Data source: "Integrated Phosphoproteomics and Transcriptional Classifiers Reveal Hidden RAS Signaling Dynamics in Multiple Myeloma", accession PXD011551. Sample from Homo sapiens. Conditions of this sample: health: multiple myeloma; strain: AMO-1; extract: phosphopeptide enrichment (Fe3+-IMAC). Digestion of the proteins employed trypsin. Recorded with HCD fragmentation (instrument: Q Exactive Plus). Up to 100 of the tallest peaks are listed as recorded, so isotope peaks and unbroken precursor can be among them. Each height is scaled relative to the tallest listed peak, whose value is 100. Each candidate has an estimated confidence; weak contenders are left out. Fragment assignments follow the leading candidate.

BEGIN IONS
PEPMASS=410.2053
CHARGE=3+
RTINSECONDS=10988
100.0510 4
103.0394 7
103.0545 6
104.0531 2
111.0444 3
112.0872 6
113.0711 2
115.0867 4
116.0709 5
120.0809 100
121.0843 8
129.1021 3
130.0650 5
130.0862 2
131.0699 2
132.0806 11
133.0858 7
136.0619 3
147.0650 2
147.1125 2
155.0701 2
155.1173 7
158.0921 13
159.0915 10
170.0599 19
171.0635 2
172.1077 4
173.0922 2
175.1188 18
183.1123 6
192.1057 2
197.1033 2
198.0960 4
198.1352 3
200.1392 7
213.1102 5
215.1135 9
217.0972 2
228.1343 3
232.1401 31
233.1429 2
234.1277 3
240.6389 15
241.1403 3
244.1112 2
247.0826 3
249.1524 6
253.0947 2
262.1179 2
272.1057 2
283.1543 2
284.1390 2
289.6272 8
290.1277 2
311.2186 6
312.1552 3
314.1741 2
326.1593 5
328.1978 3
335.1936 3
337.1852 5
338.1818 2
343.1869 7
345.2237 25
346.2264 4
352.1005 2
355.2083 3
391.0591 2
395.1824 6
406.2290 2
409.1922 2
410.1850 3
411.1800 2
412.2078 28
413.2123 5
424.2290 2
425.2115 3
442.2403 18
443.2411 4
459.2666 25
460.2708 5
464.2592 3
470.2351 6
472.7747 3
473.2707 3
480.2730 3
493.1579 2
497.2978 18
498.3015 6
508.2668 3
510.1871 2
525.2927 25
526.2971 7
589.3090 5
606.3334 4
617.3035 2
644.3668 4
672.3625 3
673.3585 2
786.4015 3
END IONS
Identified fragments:
175.12 → y1
232.14 → y2
345.22 → y3
459.27 → y4
606.33 → y5
343.19 → b2
510.19 → b3
158.09 → y1-NH3
215.11 → y2-NH3
328.20 → y3-NH3
442.24 → y4-NH3
589.31 → y5-NH3
472.77 → y8-H3PO4^2+
326.16 → b2-NH3
412.21 → b3-H3PO4
493.16 → b3-NH3
247.08 → b3-NH3^2+
525.29 → b4-H3PO4
672.36 → b5-H3PO4
786.40 → b6-H3PO4
200.14 → internal-NL-CO
228.13 → internal-NL
262.12 → internal-FN
112.09 → imm R-NH3
120.08 → imm F
159.09 → imm W
121.08 → imm F isotope
233.14 → y2 isotope
346.23 → y3 isotope
413.21 → b3-H3PO4 isotope
443.24 → y4-NH3 isotope
460.27 → y4 isotope
526.30 → b4-H3PO4 isotope
Leading candidate: WRS(ph)IFNLGR (almost certain)
Mods: phosphorylation on S3; Theoretical neutral mass: 1227.5914 Da; Error: +2.2 ppm; Bonds covered: 7 of 8; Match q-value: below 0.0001